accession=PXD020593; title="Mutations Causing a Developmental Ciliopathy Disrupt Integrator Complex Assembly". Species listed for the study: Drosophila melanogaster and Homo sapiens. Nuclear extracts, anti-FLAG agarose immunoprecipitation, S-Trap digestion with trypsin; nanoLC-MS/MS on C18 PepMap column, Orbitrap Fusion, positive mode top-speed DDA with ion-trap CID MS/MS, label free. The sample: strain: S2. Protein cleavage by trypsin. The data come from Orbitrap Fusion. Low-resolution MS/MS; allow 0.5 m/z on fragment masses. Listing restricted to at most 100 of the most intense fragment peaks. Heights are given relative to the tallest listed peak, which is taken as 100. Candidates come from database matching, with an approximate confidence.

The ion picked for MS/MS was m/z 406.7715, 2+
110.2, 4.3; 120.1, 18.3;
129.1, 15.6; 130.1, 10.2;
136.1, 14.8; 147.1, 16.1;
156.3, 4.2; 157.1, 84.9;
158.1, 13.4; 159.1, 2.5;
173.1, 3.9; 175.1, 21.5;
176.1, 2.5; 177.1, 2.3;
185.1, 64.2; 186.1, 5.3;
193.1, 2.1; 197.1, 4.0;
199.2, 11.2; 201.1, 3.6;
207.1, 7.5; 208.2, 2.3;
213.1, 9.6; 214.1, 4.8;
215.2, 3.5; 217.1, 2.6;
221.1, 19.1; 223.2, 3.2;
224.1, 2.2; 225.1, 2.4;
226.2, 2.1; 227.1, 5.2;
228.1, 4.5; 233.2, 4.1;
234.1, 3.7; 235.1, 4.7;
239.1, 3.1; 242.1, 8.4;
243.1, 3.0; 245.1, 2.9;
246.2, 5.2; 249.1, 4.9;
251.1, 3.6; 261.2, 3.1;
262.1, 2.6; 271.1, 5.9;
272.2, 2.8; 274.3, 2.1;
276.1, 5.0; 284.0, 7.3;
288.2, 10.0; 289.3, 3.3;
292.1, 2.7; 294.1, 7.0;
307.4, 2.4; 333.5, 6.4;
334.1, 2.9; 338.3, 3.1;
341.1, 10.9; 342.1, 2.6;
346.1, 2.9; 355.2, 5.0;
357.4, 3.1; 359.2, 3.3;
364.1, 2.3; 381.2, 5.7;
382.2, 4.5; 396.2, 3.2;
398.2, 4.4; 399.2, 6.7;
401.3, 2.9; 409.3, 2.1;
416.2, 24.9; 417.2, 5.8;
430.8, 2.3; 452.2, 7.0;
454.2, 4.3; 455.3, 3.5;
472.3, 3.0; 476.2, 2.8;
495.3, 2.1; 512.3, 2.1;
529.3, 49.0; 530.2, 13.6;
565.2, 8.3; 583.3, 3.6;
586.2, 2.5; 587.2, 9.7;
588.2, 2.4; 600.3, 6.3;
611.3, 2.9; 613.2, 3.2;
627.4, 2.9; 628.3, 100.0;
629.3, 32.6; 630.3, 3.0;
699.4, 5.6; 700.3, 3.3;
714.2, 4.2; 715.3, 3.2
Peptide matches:
1. AIVIQLR: 0.75
2. something else: 0.25
Observed mass: 811.528 Da
What each peak is: 175.1 y1 | 288.2 y2 | 416.2 y3 | 529.3 y4 | 628.3 y5 | 185.1 b2 | 157.1 a2 | 417.2 y3 13C | 530.2 y4 13C | 629.3 y5 13C